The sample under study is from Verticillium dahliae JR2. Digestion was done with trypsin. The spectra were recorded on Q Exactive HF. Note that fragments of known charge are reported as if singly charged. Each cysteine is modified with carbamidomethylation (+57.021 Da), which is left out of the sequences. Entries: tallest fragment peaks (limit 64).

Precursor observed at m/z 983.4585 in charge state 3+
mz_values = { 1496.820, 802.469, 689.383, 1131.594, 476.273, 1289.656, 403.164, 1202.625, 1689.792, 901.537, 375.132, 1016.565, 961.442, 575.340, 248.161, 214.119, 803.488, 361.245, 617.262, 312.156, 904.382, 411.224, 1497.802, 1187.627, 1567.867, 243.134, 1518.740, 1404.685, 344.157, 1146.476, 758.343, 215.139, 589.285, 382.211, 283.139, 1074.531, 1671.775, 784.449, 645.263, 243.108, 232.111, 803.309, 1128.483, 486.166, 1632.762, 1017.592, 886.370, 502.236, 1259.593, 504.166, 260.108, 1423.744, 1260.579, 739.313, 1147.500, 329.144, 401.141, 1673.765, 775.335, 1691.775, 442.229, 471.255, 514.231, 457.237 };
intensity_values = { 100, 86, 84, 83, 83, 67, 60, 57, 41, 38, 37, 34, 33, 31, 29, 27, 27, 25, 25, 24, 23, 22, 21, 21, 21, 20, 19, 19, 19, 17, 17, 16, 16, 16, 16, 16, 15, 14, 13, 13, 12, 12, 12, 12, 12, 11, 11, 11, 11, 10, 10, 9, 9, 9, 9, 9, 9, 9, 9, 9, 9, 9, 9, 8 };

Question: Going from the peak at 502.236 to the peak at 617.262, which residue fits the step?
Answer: It works out to 115.026, which fits aspartate (D) (residue mass 115.027).

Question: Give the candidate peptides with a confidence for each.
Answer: IECVDWTGGQIGNNDSADDVLNVDLTK
Match confidence: 99%

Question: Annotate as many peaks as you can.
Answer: 802.469 (y7), 689.383 (y6), 1131.594 (y10), 476.273 (y4), 1289.656 (y12), 403.164 (b3), 1202.625 (y11), 1689.792 (y16), 901.537 (y8), 375.132 (int. CVD), 1016.565 (y9), 575.340 (y5), 248.161 (y2), 214.119 (int. NV), 361.245 (y3), 617.262 (b5), 904.382 (b7), 243.134 (b2), 1518.740 (y14), 1404.685 (y13), 344.157 (int. TGGQ), 1146.476 (b10), 215.139 (a2), 1671.775 (y16-H2O), 784.449 (y7-H2O), 243.108 (int. GGQ), 232.111 (int. CV-CO), 1128.483 (b10-H2O), 1632.762 (y15), 886.370 (b7-H2O), 502.236 (b4), 260.108 (int. CV), 329.144 (int. NVD), 401.141 (int. GNND), 442.229 (int. DVLN)

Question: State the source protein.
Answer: Formamidase (BJF96_g9015, A0AA44WEL1), residues 46 to 72 (not unique: other genes encoding it, 1).

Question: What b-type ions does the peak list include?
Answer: b2, b3, b4, b5, b7 and b10.

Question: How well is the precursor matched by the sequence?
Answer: Against the calculated m/z of 983.4575, the error is +1.1 ppm.

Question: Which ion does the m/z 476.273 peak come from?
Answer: m/z 476.273 is labelled y4, which refers to the last 4 residues (DLTK), charge 1+.